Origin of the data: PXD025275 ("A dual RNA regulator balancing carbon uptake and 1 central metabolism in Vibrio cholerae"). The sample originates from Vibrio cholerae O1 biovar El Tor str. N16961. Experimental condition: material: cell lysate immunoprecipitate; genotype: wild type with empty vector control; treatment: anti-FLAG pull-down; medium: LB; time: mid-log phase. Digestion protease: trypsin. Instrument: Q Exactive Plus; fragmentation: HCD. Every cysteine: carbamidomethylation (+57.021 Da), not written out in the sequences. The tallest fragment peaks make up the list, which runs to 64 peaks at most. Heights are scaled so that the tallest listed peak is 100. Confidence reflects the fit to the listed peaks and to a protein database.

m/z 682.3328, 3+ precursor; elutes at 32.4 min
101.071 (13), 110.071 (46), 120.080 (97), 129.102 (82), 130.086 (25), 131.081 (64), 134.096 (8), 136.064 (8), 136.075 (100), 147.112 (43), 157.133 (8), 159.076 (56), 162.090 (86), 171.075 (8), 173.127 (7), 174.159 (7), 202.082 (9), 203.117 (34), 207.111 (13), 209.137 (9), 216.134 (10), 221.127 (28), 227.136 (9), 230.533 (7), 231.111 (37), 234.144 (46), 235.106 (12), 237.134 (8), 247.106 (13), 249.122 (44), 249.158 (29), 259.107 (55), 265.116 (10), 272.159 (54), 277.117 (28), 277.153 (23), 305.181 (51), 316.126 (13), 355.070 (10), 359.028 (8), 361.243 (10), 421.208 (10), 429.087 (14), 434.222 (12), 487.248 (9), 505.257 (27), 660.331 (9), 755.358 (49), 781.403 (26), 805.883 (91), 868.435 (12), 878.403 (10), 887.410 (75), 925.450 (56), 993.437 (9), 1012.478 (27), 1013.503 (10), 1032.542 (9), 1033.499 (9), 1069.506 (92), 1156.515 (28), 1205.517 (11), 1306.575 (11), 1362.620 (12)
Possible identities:
  SAIYTFSEDQREIAEASK (secure)
Chemical formula: C88H137N23O33
Calculated mass: 2043.9749 Da
Precursor mass error: +0.8 ppm
From protein: Peptide methionine sulfoxide reductase MsrA (msrA, Q9KP30)
Protein positions: 136-153
Measured neutral mass: 2043.977 Da
Residues the ladder does not order: S1-A2, F6-I13
Peaks accounted for: 136.075 immonium Y; 120.080 immonium F; 805.883 y14^2; 129.102 y1-H2O; 887.410 y15^2; 131.081 a2; 159.076 b2; 272.159 b3; 305.181 y3; 755.358 y13^2; 234.144 y2; 249.122 internal TF; 147.112 y1; 231.111 internal TF-H2O; 249.158 internal IY-CO; 221.127 internal TF-CO; 505.257 y5; 130.086 y1-NH3; 277.153 internal IY; 101.071 immonium Q; 247.106 internal YT-H2O; 207.111 internal FS-CO; 434.222 y4; 235.106 internal FS; 878.403 y15-H2O^2; 265.116 internal YT; 216.134 y2-H2O; 487.248 y5-H2O